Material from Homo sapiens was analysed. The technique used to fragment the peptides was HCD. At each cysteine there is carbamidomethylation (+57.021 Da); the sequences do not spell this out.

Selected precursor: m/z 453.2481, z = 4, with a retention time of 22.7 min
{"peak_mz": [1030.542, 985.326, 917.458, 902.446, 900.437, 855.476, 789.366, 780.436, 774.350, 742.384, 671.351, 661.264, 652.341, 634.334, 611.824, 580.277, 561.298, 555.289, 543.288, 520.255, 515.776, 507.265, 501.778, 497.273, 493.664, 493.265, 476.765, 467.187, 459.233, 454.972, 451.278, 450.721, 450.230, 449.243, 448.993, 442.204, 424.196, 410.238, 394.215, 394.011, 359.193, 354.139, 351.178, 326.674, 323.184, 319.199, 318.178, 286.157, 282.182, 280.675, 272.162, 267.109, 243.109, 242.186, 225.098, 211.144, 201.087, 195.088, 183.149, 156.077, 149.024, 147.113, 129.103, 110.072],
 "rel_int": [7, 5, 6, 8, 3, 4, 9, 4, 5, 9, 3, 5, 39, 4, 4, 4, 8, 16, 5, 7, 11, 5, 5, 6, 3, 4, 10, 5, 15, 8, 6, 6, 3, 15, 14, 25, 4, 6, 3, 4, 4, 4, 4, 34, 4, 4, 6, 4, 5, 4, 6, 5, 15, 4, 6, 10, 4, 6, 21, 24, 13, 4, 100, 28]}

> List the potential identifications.
KKGHHEAEIKPLAQSH
ID confidence: 0.99

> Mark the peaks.
- imm. H, 110.07
- b2++, 129.10
- y1, 156.08
- internal-PL-CO, 183.15
- internal-GH, 195.09
- internal-EA, 201.09
- internal-PL, 211.14
- y2-H2O, 225.10
- internal-IK, 242.19
- y2, 243.11
- internal-HE, 267.11
- internal-PLA, 282.18
- b5-NH3++, 286.16
- internal-KGH, 323.18
- y6++, 326.67
- y3-NH3, 354.14
- b6++, 359.19
- internal-PLAQ, 410.24
- y4-H2O, 424.20
- y4, 442.20
- precursor-NH3++++, 448.99
- precursor-NH3++++ M+1, 449.24
- b8-H2O++, 450.23
- b8-NH3++, 450.72
- b4, 451.28
- b8++, 459.23
- internal-HEAE, 467.19
- internal-PLAQS, 497.27
- b9-NH3++, 507.27
- b9++, 515.78
- y5, 555.29
- y15+++, 561.30
- y11++, 611.82
- y6-H2O, 634.33
- y6, 652.34
- y12-H2O++, 671.35
- y7, 780.44
- b8-NH3, 900.44
- b8, 917.46
- b9, 1030.54

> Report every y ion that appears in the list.
y1, y2, y4, y5, y6, y7, y11 and y15.

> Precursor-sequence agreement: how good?
With a calculated m/z of 453.2484, the error comes to -0.7 ppm.

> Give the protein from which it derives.
Myoglobin (MB, P02144), residues 79 to 94.